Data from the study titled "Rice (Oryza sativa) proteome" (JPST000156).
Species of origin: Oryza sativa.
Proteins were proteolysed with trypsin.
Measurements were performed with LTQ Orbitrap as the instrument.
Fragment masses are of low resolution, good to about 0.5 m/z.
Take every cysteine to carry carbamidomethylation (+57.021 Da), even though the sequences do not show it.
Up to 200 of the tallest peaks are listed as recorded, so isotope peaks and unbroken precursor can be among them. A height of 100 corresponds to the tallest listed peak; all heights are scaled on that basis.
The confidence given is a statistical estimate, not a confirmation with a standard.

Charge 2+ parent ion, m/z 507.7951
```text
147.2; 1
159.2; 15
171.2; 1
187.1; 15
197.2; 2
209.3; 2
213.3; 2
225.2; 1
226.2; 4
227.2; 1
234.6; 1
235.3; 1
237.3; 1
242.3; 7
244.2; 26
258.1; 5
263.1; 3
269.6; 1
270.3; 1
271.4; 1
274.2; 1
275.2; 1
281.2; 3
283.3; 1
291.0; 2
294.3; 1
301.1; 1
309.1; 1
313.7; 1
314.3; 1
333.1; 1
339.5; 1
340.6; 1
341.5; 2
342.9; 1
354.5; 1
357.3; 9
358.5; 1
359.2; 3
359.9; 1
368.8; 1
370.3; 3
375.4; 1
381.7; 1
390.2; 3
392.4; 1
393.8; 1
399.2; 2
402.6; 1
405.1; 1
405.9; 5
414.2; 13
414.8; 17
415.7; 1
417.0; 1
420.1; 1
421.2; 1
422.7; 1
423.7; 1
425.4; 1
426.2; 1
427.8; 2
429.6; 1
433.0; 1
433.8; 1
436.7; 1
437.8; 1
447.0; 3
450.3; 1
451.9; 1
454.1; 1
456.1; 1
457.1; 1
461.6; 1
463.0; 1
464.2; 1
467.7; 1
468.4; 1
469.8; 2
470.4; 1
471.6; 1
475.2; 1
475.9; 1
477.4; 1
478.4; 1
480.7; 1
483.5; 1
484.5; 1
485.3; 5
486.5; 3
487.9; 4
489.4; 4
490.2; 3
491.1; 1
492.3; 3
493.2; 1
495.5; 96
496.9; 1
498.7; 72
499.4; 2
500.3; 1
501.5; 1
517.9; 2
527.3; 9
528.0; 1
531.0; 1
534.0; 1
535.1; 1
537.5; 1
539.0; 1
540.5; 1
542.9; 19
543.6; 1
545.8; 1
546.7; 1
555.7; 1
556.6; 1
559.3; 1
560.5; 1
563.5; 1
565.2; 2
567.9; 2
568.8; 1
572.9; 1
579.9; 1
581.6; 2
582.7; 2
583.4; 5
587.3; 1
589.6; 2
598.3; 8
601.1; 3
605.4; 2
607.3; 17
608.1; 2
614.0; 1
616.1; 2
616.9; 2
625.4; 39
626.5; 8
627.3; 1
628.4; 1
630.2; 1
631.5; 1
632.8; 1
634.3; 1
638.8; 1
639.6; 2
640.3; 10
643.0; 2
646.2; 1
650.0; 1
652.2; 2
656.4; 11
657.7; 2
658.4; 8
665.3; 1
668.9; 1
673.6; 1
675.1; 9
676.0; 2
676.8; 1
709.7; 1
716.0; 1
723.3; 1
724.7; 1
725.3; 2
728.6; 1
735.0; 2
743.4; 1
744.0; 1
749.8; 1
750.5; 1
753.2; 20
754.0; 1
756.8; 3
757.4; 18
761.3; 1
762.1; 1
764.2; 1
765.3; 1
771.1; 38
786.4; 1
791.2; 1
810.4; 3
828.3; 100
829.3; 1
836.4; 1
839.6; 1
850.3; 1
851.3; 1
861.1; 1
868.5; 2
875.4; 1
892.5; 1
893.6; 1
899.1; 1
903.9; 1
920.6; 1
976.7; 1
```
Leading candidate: SVATELGLPK
Confidence in the match: high
PTMs: none; Molecular formula: C45H79N11O15; Calculated monoisotopic mass: 1013.5757 Da; Backbone bonds with an ion: 8 of 9; Protein match: Armadillo/beta-catenin-like repeat family protein, expressed (LOC_Os03g60780, Q852A6); Residues the ladder does not order: S1-V2
Peak identities: 159.2 [a2], 187.1 [b2], 226.2 [y2-H2O], 244.2 [y2], 258.1 [b3], 357.3 [y3], 358.5 [y3 isotope], 359.2 [b4], 414.2 [y4], 414.8 [y8++], 498.7 [p-H2O++], 527.3 [y5], 583.4 [b6-H2O], 640.3 [b7-H2O], 656.4 [y6], 658.4 [b7], 753.2 [b8-H2O], 757.4 [y7], 771.1 [b8], 810.4 [y8-H2O], 828.3 [y8], 829.3 [y8 isotope], 868.5 [b9]